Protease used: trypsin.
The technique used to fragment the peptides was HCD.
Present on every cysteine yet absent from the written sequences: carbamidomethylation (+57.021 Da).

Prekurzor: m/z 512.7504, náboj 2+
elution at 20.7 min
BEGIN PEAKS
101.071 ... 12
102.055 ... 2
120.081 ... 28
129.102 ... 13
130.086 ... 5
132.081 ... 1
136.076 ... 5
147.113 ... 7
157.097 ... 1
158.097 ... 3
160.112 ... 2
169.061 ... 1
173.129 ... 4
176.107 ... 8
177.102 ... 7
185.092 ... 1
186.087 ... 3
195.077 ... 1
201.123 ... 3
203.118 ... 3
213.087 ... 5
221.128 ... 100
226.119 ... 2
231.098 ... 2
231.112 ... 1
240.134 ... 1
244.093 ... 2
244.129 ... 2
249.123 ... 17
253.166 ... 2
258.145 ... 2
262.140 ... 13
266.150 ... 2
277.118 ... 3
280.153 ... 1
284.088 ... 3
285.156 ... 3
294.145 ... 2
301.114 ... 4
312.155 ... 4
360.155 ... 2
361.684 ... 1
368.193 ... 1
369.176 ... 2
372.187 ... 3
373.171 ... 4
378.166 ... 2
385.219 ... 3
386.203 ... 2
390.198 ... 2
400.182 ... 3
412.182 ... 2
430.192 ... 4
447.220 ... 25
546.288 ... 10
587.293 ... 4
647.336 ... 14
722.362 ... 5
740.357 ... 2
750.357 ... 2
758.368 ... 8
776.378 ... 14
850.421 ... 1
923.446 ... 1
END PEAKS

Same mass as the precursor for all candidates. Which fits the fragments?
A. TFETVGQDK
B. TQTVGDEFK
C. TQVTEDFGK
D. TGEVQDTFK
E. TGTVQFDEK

Answer: A, TFETVGQDK. Counting the matched b and y ions gives 10 for A, 2 for B, 2 for C, 2 for D and 2 for E.

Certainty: 0.99
Fragment ions:
m/z 221.128: a2
m/z 120.081: imm F
m/z 447.220: y4
m/z 249.123: b2
m/z 776.378: y7
m/z 647.336: y6
m/z 262.140: y2
m/z 129.102: y1-H2O
m/z 101.071: imm Q
m/z 546.288: y5
m/z 758.368: y7-H2O
m/z 147.113: y1
m/z 130.086: y1-NH3
m/z 213.087: internal-ET-H2O
m/z 301.114: internal-GQD
m/z 373.171: y3-NH3
m/z 173.129: internal-TV-CO
m/z 430.192: y4-NH3
m/z 277.118: internal-FE
m/z 372.187: y3-H2O
m/z 186.087: internal-GQ
m/z 201.123: internal-TV
m/z 285.156: internal-VGQ
m/z 400.182: internal-VGQD
m/z 244.129: y2-H2O
m/z 390.198: y3
m/z 360.155: b3-H2O
m/z 231.098: internal-ET
m/z 258.145: internal-TVG
m/z 102.055: imm E
m/z 244.093: internal-QD
m/z 378.166: b3
m/z 386.203: internal-TVGQ
m/z 157.097: internal-VG
m/z 240.134: internal-TVG-H2O
m/z 231.112: b2-H2O
m/z 923.446: y8